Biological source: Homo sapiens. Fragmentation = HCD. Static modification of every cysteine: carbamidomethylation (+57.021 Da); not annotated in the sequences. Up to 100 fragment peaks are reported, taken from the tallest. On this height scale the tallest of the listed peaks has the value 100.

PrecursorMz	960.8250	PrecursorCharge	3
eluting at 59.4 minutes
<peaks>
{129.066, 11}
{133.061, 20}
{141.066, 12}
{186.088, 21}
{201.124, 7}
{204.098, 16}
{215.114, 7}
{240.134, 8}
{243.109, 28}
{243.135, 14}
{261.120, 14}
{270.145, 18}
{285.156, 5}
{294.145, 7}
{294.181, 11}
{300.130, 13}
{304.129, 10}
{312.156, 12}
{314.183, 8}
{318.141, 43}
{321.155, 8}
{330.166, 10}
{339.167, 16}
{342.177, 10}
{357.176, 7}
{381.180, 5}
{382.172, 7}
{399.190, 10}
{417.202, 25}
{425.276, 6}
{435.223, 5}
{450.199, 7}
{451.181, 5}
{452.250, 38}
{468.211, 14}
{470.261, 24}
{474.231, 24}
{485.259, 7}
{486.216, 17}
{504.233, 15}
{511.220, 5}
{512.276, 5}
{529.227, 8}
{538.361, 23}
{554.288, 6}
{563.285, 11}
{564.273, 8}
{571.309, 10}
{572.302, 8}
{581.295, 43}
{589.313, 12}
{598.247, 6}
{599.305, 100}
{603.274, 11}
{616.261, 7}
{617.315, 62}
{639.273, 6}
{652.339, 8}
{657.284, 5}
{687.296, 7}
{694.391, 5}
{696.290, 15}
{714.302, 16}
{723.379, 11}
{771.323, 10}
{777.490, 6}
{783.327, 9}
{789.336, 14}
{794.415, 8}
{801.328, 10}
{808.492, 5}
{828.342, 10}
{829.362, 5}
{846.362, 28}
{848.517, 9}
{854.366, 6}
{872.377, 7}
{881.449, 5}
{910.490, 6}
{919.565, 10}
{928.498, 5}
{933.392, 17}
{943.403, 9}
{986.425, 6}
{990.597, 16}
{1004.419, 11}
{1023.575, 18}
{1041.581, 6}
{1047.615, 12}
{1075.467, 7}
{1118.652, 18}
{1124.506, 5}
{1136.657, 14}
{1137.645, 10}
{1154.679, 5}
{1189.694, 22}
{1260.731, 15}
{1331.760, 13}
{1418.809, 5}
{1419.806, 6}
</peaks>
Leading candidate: SSLESIPLTLLPAAAAAGAAAASGGEEGVGGAGG - very high
Mods: none | Molecular formula: C122H202N34O46 | Calculated monoisotopic mass: 2879.4512 Da | Precursor mass error: +0.7 ppm | Cleavages seen: 16 of 33 | Protein's organism: Homo sapiens | Measured neutral mass: 2879.453 Da
Peak labels:
mz,ion
129.07,AG internal
133.06,y2
186.09,y3-18
201.12,SL internal
204.10,y3
240.13,PAA internal
243.11,y4-18
243.14,LE internal
261.12,y4
270.15,b3-18
285.16,AAAA internal
312.16,SLE-18 internal
318.14,y5
330.17,SLE internal
399.19,b4-18
417.20,b4
425.28,IPLT internal
474.23,y7
486.22,b5-18
504.23,b5
538.36,PLTLL internal
599.31,b6-18
603.27,y8
617.32,b6
714.30,y9-18
771.32,y10-18
789.34,y10
828.34,y11-18
846.36,y11
910.49,b9-18
928.50,b9
933.39,y12
986.43,y13-18
1023.58,b10-18
1041.58,b10
1075.47,y14
1136.66,b11-18
1154.68,b11